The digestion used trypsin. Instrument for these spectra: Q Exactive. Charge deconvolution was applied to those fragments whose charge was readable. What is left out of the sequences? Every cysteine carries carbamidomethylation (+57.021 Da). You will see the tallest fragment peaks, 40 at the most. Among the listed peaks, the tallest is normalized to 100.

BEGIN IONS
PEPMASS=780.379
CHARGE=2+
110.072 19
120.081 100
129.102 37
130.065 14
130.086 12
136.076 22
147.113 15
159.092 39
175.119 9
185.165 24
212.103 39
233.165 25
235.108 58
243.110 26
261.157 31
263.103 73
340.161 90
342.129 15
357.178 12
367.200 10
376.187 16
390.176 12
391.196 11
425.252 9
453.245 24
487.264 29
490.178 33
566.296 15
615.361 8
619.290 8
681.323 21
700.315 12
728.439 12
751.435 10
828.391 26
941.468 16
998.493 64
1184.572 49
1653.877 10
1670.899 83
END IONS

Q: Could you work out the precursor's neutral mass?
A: 1558.743 Da, calculated as (m/z − 1.00728) × 2.

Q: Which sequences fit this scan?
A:
1. DFIWGLFDAQGYK [confident]

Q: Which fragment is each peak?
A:
mz,ion
147.113,y1+ +K
367.200,y3+ +GY
566.296,y5+ +AQ
681.323,y6+ +D
828.391,y7+ +F
941.468,y8+ +L
998.493,y9+ +G
1184.572,y10+ +W
263.103,b2+ +DF
376.187,b3+ +I
619.290,b5+ +WG
129.102,y1-H2O+
130.086,y1-NH3+
235.108,a2+
120.081,immonium F
136.076,immonium Y
159.092,immonium W

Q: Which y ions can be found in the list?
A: y1, y3, y5, y6, y7, y8, y9 and y10.

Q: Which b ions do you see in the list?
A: b2, b3 and b5.

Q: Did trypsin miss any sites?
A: The peptide contains none.

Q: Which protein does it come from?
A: Phorbol-ester/DAG-type domain-containing protein (NEMVEDRAFT_v1g68409, A7RUL9), residues 38 to 50.